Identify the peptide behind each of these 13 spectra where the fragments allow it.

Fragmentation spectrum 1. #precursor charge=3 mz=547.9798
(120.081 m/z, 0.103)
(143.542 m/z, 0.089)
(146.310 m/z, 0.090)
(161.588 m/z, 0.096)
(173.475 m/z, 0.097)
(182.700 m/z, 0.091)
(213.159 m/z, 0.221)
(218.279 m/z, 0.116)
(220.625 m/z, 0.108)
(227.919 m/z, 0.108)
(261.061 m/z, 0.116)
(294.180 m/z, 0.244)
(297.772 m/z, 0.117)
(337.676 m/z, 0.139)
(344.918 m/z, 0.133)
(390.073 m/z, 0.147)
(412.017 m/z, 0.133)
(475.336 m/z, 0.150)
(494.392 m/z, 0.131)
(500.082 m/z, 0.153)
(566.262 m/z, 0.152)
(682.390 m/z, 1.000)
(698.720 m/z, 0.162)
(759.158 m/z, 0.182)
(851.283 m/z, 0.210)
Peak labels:
294.180: y2
682.390: y6
213.159: b2
120.081: F immonium
Ranking:
#1 VLVLYETAAGFALFK (confidence 60%)

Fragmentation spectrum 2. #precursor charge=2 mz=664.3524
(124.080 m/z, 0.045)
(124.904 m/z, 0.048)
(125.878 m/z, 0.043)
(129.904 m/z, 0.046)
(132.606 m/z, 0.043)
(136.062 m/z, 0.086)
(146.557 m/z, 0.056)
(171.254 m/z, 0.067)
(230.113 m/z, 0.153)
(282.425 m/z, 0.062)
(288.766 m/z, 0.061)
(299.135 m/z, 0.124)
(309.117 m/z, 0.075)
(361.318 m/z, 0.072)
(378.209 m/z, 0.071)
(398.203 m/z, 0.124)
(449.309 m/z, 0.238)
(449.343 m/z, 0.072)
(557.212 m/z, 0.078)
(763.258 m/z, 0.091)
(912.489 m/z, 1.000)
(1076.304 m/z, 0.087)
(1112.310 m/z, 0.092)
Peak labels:
912.489: y9
230.113: b2
299.135: b3-18
398.203: b4-18
Ranking:
#1 TQSVPAQAQAQAK (confidence 60%)

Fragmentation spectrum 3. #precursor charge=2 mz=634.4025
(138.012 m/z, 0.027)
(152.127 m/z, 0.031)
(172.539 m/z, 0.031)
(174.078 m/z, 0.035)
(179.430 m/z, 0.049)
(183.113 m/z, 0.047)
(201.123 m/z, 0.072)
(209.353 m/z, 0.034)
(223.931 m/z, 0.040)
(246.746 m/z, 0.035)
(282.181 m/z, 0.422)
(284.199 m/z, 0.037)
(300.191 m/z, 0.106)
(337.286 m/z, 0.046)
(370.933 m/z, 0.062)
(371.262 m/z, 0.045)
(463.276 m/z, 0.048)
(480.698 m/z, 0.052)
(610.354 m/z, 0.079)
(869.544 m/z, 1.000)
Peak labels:
869.544: y9
201.123: b2
300.191: b3
183.113: b2-18
282.181: b3-18
284.199: internal-ALV
Ranking:
#1 VTVVPSAAALVIK (confidence 90%)
Share of listed intensity explained: 73%
Backbone bonds with an ion: 3 of 12

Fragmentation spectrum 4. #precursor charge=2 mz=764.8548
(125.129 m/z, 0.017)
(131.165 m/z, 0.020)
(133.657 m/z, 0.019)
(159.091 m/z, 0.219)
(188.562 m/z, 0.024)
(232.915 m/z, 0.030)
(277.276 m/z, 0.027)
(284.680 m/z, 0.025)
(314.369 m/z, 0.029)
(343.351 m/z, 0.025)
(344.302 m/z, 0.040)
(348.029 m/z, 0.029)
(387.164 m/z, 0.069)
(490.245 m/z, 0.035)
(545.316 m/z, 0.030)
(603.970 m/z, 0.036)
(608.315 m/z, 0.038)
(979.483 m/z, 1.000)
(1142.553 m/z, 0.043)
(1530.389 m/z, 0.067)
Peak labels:
979.483: y9
490.245: y9(2+)
1142.553: y10
387.164: b3
159.091: W immonium
Ranking:
#1 EAWYPGDLSYATR (confidence 60%)

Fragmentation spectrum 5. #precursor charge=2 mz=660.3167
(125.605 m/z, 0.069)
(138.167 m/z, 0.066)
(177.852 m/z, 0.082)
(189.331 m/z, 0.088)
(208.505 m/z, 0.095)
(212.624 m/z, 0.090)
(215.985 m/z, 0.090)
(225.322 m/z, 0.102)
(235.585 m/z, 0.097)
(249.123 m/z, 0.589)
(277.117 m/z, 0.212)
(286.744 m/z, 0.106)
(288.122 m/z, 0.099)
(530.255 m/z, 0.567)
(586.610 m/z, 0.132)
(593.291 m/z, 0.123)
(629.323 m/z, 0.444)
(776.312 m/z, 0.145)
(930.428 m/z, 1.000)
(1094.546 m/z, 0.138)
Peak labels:
530.255: y4
629.323: y5
930.428: y7
277.117: b2
249.123: a2
Ranking:
#1 EFLWDVPEER (confidence 90%)
Share of listed intensity explained: 65%
Backbone bonds with an ion: 4 of 9

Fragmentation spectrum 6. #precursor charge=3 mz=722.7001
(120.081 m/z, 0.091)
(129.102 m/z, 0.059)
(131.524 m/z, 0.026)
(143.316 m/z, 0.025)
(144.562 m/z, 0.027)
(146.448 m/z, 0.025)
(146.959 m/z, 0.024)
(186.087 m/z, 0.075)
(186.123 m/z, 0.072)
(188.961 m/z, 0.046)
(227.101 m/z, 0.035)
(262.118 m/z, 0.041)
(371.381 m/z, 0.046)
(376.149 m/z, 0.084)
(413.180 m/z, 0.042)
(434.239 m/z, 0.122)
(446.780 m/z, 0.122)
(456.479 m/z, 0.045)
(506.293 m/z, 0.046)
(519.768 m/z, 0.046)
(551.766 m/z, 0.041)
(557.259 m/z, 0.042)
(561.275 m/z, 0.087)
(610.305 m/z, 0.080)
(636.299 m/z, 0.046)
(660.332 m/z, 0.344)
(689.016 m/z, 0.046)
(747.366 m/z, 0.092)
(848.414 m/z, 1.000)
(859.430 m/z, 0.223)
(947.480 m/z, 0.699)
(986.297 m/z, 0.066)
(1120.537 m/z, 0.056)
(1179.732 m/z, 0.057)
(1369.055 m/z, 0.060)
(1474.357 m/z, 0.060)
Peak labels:
434.239: y3
660.332: y5
747.366: y6
848.414: y7
947.480: y8
186.087: b2
859.430: b8
1120.537: b10
610.305: b11(2+)
129.102: y1-18
551.766: b10-18(2+)
186.123: internal-GK
227.101: internal-PE
262.118: internal-FN
376.149: internal-PYD
413.180: internal-PEW
636.299: internal-PYDIF
120.081: F immonium
Ranking:
#1 GQGKPYDIFNVVTSPEWTK (confidence 90%)
Share of listed intensity explained: 78%
Backbone bonds with an ion: 8 of 18

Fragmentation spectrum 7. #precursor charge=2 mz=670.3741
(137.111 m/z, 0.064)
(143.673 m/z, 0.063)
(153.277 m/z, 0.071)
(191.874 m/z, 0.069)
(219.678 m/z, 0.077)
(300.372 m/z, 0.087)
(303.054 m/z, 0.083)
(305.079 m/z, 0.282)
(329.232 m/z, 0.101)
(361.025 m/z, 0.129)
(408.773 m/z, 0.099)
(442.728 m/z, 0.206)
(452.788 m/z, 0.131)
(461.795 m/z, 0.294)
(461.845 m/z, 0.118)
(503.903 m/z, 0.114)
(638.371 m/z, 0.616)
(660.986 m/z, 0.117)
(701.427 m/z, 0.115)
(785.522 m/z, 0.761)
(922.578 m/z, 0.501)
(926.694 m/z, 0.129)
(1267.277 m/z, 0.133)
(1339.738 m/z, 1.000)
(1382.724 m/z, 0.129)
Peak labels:
785.522: y7
922.578: y8
461.795: y8(2+)
305.079: b2
452.788: y8-18(2+)
638.371: parent-64(2+)
1339.738: parent
Ranking:
#1 (+42.01)-M(+15.99)DLHSLALILR (confidence 90%)
Share of listed intensity explained: 65%
Backbone bonds with an ion: 3 of 10

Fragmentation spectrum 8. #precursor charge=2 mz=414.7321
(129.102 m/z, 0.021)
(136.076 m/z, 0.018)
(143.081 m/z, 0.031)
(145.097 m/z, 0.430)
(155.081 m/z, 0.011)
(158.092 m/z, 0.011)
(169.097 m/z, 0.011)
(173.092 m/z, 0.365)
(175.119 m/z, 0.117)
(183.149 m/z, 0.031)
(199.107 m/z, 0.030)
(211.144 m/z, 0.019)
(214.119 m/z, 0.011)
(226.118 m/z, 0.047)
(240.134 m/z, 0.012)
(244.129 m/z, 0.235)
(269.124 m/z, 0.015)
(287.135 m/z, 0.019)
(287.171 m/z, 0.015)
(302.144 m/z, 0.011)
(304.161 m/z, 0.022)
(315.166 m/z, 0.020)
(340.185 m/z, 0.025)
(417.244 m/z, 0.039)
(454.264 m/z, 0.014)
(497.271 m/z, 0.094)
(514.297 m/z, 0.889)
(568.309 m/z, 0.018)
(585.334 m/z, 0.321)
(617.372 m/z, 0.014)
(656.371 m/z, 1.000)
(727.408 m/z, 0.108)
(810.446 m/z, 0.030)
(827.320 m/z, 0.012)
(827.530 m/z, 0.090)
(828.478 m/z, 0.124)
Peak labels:
175.119: y1
304.161: y2
417.244: y3
514.297: y4
585.334: y5
656.371: y6
727.408: y7
173.092: b2
244.129: b3
315.166: b4
158.092: y1-17
287.135: y2-17
497.271: y4-17
568.309: y5-17
155.081: b2-18
226.118: b3-18
145.097: a2
287.171: a4
143.081: internal-AA
169.097: internal-AP
183.149: internal-PI-28
211.144: internal-PI
214.119: internal-AAA
240.134: internal-AAP
340.185: internal-PIE
Ranking:
#1 TAAAPIER (confidence 99%)
Share of listed intensity explained: 91%
Backbone bonds with an ion: 7 of 7

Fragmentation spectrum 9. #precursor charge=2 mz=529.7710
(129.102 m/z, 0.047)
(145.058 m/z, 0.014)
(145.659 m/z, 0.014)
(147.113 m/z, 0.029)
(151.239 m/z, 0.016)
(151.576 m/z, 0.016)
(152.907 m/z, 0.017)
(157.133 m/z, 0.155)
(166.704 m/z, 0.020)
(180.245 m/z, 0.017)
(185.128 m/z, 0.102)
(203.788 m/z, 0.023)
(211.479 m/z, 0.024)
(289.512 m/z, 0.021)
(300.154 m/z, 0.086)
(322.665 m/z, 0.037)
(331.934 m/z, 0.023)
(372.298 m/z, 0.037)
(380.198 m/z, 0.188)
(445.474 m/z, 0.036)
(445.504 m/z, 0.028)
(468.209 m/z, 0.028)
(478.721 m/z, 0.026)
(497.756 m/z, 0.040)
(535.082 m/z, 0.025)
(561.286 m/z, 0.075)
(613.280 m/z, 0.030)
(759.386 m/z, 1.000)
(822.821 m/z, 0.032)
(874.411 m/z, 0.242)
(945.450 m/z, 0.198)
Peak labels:
147.113: y1
561.286: y5
759.386: y7
380.198: y7(2+)
874.411: y8
945.450: y9
185.128: b2
300.154: b3
129.102: y1-18
322.665: y6-18(2+)
157.133: a2
613.280: internal-PTGEEV
Ranking:
#1 IADPTGEEVK (confidence 99%)
Share of listed intensity explained: 83%
Backbone bonds with an ion: 5 of 9

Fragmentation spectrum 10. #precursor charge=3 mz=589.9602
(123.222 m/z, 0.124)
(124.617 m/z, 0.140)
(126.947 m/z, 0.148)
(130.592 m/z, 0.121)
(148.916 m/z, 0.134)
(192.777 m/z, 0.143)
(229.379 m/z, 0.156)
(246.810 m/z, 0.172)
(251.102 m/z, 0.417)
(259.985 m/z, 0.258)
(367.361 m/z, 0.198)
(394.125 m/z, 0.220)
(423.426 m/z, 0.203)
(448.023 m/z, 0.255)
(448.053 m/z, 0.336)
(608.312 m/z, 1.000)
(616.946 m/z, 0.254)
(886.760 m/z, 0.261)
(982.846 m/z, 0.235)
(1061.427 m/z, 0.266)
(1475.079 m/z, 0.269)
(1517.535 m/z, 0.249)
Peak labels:
608.312: y5
394.125: b3
251.102: a2
Ranking:
#1 DYDVAALANNLSQAFR (confidence 60%)

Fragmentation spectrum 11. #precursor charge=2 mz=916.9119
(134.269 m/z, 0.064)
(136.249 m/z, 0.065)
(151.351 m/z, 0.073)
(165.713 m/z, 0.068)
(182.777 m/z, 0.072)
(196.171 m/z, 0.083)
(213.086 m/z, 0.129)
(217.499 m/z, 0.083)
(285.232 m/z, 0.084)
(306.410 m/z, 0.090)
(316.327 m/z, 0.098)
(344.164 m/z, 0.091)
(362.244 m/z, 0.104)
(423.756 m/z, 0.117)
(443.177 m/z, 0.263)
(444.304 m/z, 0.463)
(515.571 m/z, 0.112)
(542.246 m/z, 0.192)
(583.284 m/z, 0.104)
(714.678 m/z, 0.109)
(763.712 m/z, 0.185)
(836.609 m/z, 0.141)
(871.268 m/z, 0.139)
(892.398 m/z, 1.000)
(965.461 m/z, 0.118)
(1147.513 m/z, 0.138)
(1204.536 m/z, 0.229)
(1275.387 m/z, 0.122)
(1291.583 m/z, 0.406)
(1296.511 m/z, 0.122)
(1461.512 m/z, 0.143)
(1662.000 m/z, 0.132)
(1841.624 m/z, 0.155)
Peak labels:
892.398: y8
1147.513: y11
1204.536: y12
1291.583: y13
213.086: b2
443.177: b4
542.246: b5
Ranking:
#1 (-17.03)-QTTEVSGPSAPTSSETDR (confidence 90%)
Share of listed intensity explained: 43%
Backbone bonds with an ion: 6 of 17

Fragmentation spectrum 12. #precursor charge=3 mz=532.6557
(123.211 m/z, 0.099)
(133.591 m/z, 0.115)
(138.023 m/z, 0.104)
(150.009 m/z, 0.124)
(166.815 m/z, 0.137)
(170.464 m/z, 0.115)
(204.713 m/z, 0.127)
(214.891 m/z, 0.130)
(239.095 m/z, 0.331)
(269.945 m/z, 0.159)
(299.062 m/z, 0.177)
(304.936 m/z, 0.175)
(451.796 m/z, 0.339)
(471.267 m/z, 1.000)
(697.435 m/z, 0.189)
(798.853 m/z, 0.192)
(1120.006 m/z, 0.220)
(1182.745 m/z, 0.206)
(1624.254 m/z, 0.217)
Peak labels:
471.267: y4
697.435: y6
Ranking:
#1 YALELLPVILPQAR (confidence 60%)

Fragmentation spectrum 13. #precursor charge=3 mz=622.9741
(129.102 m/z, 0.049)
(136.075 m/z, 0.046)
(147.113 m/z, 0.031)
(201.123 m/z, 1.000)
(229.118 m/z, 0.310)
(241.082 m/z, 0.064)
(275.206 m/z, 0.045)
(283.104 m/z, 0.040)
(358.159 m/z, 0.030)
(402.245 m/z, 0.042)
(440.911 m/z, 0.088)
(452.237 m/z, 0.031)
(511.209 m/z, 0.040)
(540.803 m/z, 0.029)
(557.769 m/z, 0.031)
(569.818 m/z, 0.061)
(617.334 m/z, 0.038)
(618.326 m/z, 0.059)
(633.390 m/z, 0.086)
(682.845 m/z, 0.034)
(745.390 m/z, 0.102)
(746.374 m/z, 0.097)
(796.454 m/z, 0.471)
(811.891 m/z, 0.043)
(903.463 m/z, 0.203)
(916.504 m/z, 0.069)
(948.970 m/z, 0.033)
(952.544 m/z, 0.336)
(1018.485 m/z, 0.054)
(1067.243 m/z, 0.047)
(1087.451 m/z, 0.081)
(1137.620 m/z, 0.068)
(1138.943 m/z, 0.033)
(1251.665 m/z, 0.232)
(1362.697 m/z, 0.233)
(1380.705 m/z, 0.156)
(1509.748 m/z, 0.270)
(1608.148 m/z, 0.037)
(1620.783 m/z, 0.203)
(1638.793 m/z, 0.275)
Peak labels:
147.113: y1
275.206: y2
633.390: y6
796.454: y7
952.544: y9
540.803: y11(2+)
1137.620: y12
1251.665: y13
1380.705: y14
1509.748: y15
1638.793: y16
229.118: b2
358.159: b3
129.102: y1-18
617.334: y13-18(2+)
1362.697: y14-18
746.374: y15-18(2+)
1620.783: y16-18
201.123: a2
136.075: Y immonium
Ranking:
#1 DLEEENGGAGVYSASLKK (confidence 99%)
Share of listed intensity explained: 77%
Backbone bonds with an ion: 11 of 17

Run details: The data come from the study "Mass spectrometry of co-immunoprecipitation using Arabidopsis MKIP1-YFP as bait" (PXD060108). Organism(s): Arabidopsis thaliana. Digestion protease: trypsin. The spectra were recorded on Q Exactive. Fragments with a clear isotope pattern were recalculated as singly charged ions.